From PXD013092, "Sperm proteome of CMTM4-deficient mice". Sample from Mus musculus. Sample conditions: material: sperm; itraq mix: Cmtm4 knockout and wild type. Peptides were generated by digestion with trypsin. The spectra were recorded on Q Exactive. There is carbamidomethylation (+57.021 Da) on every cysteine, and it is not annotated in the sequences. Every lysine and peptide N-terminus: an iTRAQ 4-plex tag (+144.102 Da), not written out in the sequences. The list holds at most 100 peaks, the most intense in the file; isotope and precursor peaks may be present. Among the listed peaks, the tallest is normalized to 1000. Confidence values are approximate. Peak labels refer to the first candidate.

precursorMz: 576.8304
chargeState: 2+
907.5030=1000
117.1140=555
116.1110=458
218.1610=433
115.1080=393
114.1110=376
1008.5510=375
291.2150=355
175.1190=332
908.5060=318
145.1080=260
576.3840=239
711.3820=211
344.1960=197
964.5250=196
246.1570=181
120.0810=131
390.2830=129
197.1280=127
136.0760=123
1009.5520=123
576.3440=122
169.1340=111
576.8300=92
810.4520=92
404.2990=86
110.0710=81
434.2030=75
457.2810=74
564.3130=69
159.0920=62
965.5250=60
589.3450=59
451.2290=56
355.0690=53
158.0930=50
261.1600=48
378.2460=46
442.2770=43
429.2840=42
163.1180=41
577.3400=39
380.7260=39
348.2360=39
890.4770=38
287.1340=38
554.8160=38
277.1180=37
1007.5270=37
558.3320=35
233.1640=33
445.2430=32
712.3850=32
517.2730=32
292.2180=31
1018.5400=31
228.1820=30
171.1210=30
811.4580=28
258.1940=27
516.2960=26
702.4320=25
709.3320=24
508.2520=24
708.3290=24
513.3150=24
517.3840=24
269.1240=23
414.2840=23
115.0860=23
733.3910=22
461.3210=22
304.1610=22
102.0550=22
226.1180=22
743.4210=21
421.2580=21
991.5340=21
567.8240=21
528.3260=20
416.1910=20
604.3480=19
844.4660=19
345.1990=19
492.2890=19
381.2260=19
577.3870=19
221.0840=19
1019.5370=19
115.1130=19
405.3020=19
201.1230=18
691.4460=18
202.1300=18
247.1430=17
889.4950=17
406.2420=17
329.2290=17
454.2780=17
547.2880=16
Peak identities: y1 +R (175.12); y2 +E (304.16); y3 +F (451.23); y4 +I (564.31); y5 +F (711.38); y6 +V (810.45); y7 +P (907.50); b1 +T (246.16); b3 +PV (442.28); b4 +F (589.35); b5 +I (702.43); y1-NH3 (158.09); y2-NH3 (287.13); y3-NH3 (434.20); y4-NH3 (547.29); y7-H2O (889.50); y7-NH3 (890.48); a1 (218.16); a3 (414.28); precursor-H2O^2+ (567.82); precursor^2+ (576.83); internal PV-CO (169.13); internal PV (197.13); internal FI-CO (233.16); internal VF (247.14); internal FI (261.16); internal FE (277.12); internal PVF (344.20); internal PVFI (457.28); internal PVFIF (604.35); internal PVFIFE (733.39); imm. E (102.06); imm. F (120.08); cleaved tag (145.11); reporter ion (114.11); reporter ion (115.11); reporter ion (115.11); reporter ion (116.11); reporter ion (117.11); internal PVF 13C (345.20); y5 13C (712.39); y6 13C (811.46); y7 13C (908.51)
First choice: TPVFIFER [confident]
Mods: only the fixed ones
Molecular formula: C53[13C]3H85N12[15N]O13
Error: +0.1 ppm
Share of listed intensity explained: 66%
Cleavages seen: 7 of 7
Protein match: E3 ubiquitin-protein ligase UBR4 (Ubr4, A2AN08)
Observed mass: 1151.646 Da
Residues the ladder does not order: none